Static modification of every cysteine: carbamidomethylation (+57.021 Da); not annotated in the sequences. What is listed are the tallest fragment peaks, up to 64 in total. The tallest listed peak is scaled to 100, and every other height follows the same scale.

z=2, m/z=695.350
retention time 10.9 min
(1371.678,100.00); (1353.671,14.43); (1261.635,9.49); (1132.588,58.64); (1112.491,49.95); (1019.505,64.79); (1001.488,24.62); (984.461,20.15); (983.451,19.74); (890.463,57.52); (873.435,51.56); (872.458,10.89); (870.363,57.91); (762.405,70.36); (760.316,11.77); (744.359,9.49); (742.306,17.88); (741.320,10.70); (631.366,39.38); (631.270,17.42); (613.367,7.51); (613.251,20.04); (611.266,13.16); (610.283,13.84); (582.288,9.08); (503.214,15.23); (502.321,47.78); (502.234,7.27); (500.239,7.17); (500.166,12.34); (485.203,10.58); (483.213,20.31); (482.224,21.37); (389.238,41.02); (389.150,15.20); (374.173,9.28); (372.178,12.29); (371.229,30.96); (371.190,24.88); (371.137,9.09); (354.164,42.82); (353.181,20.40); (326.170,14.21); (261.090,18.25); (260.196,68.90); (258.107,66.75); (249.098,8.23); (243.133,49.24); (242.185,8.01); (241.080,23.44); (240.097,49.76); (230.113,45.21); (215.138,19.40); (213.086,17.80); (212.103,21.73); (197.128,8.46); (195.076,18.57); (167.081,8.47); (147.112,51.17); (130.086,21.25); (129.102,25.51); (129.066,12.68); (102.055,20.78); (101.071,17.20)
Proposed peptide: QELEQMEIELK
Est. probability: 0.99
Modifications: none
Chemical formula: C59H100N14O22S
Calculated mass: 1388.6857 Da
Matched intensity: 80%
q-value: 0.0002
Measured neutral mass: 1388.685 Da
Peaks accounted for:
| m/z | ion |
|---|---|
| 101.071 | a1 |
| 102.055 | immonium E |
| 129.102 | y1-18 |
| 130.086 | y1-17 |
| 147.112 | y1 |
| 215.138 | EL-28 internal |
| 230.113 | a2 |
| 240.097 | b2-18 |
| 241.080 | b2-17 |
| 242.185 | y2-18 |
| 243.133 | EL internal |
| 258.107 | b2 |
| 260.196 | y2 |
| 261.090 | ME internal |
| 353.181 | b3-18 |
| 354.164 | b3-17 |
| 371.137 | EQM-18 internal |
| 371.190 | b3 |
| 371.229 | y3-18 |
| 372.178 | ELE internal |
| 374.173 | MEI internal |
| 389.150 | EQM internal |
| 389.238 | y3 |
| 482.224 | b4-18 |
| 500.239 | b4 |
| 502.234 | LEQM internal |
| 502.321 | y4 |
| 503.214 | MEIE internal |
| 610.283 | b5-18 |
| 611.266 | b5-17 |
| 631.366 | y5 |
| 741.320 | b6-18 |
| 742.306 | b6-17 |
| 762.405 | y6 |
| 870.363 | b7-18 |
| 872.458 | y7-18 |
| 873.435 | y7-17 |
| 890.463 | y7 |
| 983.451 | b8-18 |
| 984.461 | b8-18 M+1 |
| 1001.488 | y8-18 |
| 1019.505 | y8 |
| 1112.491 | b9-18 |
| 1132.588 | y9 |
| 1261.635 | y10 |

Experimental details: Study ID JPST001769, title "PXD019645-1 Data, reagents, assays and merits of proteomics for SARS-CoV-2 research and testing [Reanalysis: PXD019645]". The protein sample was treated with trypsin for digestion. The instrument used was Orbitrap Fusion Lumos.